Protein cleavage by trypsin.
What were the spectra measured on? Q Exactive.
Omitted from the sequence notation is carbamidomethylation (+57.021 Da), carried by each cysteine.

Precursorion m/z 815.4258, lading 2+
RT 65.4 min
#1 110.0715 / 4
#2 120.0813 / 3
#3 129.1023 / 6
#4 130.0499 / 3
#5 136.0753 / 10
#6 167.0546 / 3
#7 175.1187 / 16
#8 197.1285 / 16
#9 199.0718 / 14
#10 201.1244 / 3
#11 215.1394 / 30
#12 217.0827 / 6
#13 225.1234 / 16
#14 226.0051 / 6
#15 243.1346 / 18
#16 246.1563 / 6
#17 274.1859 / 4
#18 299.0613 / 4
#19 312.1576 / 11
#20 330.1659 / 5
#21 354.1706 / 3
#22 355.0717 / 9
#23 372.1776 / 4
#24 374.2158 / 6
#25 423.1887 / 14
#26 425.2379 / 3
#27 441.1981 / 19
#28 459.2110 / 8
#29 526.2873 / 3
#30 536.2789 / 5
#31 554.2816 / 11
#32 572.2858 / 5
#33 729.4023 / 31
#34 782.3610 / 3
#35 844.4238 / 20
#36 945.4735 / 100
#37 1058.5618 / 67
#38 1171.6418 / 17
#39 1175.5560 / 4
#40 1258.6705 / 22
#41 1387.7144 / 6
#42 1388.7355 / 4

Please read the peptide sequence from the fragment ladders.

Precursor neutral mass is 1628.837 Da (m/z 815.4258, charge state 2+).

y-ion series, C-terminus onward, starting at 19.018 (water plus a proton):
y1 175.1187: +156.1009 = R
y2 246.1563: +71.0376 = A
y3 374.2158: +128.0595 = Q
y? 729.4023: +355.1865 = residues left unassigned
y? 844.4238: +115.0215 = D
y? 945.4735: +101.0497 = T
y? 1058.5618: +113.0883 = L/I
y? 1171.6418: +113.0800 = L/I
y? 1258.6705: +87.0287 = S
y? 1387.7144: +129.0439 = E
Difference between MH+ and the last y ion: 242.13 = a mass that would fit E + L/I, or K + N

b ladder as read from the N-terminus, with a proton (1.007) as the base:
b2 243.1346: +242.1273 = a mass that would fit E + L/I, or K + N
b3 372.1776: +129.0430 = E
b4 459.2110: +87.0334 = S
b5 572.2858: +113.0748 = L/I

These singly charged ions give only part of the sequence: [gap 242.1273]ESLLTD[gap 355.1865]QAR. Leu and Ile weigh the same, so both are written L.

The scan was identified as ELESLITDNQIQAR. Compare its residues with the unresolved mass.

- EL: calculated 242.127, observed 242.1273
- NQI: calculated 355.186, observed 355.1865
The peptide's calculated mass is 1628.837 Da.

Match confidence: near certain, 99%
Interpreted peaks:
mz,ion
945.47,y(8)
1058.56,y(9)
729.40,y(6)
215.14,a(2)
1258.67,y(11)
844.42,y(7)
441.20,b(4)-H2O
243.13,b(2)
1171.64,y(10)
175.12,y(1)
225.12,b(2)-H2O
199.07,internal-ES-H2O
554.28,b(5)-H2O
312.16,internal-LES-H2O
459.21,b(4)
374.22,y(3)
246.16,y(2)
217.08,internal-ES
1387.71,y(12)
572.29,b(5)
330.17,internal-LES
372.18,b(3)
354.17,b(3)-H2O
201.12,internal-SL